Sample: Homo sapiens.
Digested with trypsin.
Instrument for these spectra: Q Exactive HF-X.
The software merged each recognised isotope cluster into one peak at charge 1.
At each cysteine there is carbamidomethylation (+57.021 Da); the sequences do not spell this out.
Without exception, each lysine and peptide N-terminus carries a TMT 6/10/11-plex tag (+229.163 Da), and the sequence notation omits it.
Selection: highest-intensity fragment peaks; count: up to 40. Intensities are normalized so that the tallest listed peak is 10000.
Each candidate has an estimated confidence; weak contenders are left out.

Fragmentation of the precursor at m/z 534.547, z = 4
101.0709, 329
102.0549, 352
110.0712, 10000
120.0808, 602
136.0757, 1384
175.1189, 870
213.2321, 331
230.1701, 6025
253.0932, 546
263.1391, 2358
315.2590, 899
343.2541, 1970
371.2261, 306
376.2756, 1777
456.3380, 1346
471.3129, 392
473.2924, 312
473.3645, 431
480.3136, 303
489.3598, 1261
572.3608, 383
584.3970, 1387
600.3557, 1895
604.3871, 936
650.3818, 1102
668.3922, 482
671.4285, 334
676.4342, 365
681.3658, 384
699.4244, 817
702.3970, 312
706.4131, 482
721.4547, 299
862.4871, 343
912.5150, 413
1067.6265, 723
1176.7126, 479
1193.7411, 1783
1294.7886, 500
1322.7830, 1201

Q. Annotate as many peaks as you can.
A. y2 +PF (263.1391), b1 +I (343.2541), b2 +L (456.3380), b3 +Q (584.3970), b4 +H (721.4547), b6 +KD (1193.7411), b7 +E (1322.7830), b6-NH3 (1176.7126), a1 (315.2590), a7 (1294.7886), internal DH (253.0932), internal KD (473.2924), imm(Q) (101.0709), imm(E) (102.0549), imm(H) (110.0712), imm(F) (120.0808), cleaved tag (230.1701)

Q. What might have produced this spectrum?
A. ILQHKDELNADHPF
Match probability: 0.95

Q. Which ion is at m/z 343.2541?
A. The ion observed at m/z 343.2541 is b1. It represents the first residue (I), charge 1+.